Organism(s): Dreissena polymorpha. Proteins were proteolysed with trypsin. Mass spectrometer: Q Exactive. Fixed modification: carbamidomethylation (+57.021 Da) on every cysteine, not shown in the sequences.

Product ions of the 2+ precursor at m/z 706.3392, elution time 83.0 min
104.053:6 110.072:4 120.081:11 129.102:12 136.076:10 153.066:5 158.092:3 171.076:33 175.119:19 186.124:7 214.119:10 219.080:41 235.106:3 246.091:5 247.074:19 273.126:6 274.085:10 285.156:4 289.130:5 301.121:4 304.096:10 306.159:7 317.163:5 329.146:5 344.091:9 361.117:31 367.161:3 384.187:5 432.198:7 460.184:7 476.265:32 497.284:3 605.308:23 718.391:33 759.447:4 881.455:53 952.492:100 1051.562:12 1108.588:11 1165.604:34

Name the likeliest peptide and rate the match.
DMGGVAYLEGLMR
Assignment confidence: 0.99

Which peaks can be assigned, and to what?
104.05,imm M
136.08,imm Y
158.09,y1-NH3
175.12,y1
214.12,int GGV
219.08,a2
235.11,int AY
246.09,int MGG
247.07,b2
285.16,int GGVA
289.13,y2-NH3
304.10,b3
306.16,y2
361.12,b4
460.18,b5
476.27,y4
605.31,y5
718.39,y6
881.46,y7
952.49,y8
1051.56,y9
1108.59,y10
1165.60,y11

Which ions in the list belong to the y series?
y1, y2, y4, y5, y6, y7, y8, y9, y10 and y11.

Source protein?
ALIX V-shaped domain-containing protein (DPMN_056792, A0A9D4HTJ0), residues 89 to 101.

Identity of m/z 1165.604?
The ion y11 accounts for m/z 1165.604: the last 11 residues (GGVAYLEGLMR), charge 1+.

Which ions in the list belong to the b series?
b2, b3, b4 and b5.